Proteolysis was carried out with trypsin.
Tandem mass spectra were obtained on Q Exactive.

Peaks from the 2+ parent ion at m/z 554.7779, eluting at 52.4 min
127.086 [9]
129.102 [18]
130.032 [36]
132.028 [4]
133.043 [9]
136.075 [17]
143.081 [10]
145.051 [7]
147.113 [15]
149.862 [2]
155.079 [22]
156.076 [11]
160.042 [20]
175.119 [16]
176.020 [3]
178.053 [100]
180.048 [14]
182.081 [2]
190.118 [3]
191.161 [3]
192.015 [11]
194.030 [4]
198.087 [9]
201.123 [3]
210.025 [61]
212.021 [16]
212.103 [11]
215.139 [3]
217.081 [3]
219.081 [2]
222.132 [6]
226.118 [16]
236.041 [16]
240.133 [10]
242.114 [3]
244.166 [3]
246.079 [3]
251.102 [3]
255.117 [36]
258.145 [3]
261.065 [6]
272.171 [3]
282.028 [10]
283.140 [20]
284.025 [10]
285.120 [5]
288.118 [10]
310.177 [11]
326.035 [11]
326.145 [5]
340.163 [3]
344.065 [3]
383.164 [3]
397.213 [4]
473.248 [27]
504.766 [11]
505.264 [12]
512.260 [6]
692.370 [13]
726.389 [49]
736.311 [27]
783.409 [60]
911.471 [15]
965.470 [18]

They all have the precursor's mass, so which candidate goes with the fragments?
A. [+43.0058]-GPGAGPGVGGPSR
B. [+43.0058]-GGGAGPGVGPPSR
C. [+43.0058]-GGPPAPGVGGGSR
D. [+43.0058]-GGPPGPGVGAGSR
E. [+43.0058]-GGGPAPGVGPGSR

Choice A, [+43.0058]-GPGAGPGVGGPSR. Totals of matched b and y ions: 9 for A, 2 for B, 2 for C, 2 for D and 5 for E.

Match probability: 85%
Peak annotations:
m/z 783.409: y9
m/z 726.389: y8
m/z 473.248: y5
m/z 283.140: int PGAG
m/z 226.118: int PGA
m/z 175.119: y1
m/z 911.471: y11
m/z 505.264: y12^2 13C
m/z 212.103: int GPG
m/z 504.766: y12^2
m/z 198.087: b2
m/z 326.145: b4
m/z 383.164: b5
m/z 242.114: int GPS